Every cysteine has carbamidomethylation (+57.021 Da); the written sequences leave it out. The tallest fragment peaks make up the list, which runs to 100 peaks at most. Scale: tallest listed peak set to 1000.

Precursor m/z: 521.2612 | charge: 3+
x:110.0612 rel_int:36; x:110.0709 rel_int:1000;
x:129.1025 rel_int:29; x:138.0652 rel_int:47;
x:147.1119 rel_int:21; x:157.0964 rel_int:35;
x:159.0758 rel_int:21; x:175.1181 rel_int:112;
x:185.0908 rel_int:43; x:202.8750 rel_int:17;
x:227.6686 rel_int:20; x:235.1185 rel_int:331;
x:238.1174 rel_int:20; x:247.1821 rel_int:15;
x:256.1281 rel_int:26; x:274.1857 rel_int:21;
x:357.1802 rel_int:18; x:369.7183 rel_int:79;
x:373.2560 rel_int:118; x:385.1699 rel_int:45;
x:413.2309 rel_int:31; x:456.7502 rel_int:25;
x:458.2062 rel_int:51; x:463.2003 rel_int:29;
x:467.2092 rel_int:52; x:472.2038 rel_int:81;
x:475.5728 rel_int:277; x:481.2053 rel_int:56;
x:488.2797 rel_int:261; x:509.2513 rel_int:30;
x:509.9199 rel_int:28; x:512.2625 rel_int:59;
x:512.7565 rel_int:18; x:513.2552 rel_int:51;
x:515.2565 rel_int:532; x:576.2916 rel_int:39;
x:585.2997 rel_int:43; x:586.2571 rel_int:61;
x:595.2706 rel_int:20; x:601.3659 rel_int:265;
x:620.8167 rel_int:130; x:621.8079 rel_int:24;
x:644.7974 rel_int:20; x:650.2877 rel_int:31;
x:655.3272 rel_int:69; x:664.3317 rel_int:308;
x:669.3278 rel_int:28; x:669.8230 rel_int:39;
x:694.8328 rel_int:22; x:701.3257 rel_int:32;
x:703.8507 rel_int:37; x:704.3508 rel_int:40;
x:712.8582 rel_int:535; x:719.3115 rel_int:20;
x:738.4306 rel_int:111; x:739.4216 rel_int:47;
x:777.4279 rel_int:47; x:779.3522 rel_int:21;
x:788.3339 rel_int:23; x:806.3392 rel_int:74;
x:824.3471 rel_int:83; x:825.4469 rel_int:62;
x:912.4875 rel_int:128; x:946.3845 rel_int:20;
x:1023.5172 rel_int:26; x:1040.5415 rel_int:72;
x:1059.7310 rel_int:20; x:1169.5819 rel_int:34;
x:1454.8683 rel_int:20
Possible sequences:
#1 HPSAEQSSHIDVVR (0.99)
PTMs: none
Mass error: -1.7 ppm
Intensity explained: 87%
From protein: Protein virilizer homolog (VIRMA, Q69YN4)
Organism: Homo sapiens
Fragment annotation: immonium H = 110.07; int. PS-CO = 157.10; int. SA = 159.08; y1 = 175.12; int. PS = 185.09; b2 = 235.12; int. PSA-H2O = 238.12; int. PSA = 256.13; y2 = 274.19; y6++ = 369.72; y3 = 373.26; int. PSAE = 385.17; y7++ = 413.23; y8++ = 456.75; b9-H2O++ = 472.20; y13+++ = 475.57; b9++ = 481.21; y4 = 488.28; y9-NH3++ = 512.26; precursor-H2O+++ = 515.26; y10-H2O++ = 576.29; y10++ = 585.30; b11-H2O++ = 586.26; b11++ = 595.27; y5 = 601.37; y11++ = 620.82; b12++ = 644.80; b6 = 650.29; y12-H2O++ = 655.33; y12++ = 664.33; y13-H2O++ = 703.85; y13-NH3++ = 704.35; y13++ = 712.86; b7-H2O = 719.31; y6 = 738.43; b8-H2O = 806.34; b8 = 824.35; y7 = 825.45; y8 = 912.49; y9-NH3 = 1023.52; y9 = 1040.54; y10 = 1169.58

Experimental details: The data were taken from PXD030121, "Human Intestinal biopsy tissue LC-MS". Sample from Homo sapiens. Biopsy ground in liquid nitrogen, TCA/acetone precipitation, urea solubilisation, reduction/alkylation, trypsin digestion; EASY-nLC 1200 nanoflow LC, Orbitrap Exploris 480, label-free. Sample conditions: material: colon biopsy tissue; clinical group: severe ulcerative colitis; treatment: none (no infliximab history). Proteolysis was carried out with trypsin. Fragmentation by HCD; spectra measured on Orbitrap Exploris 480.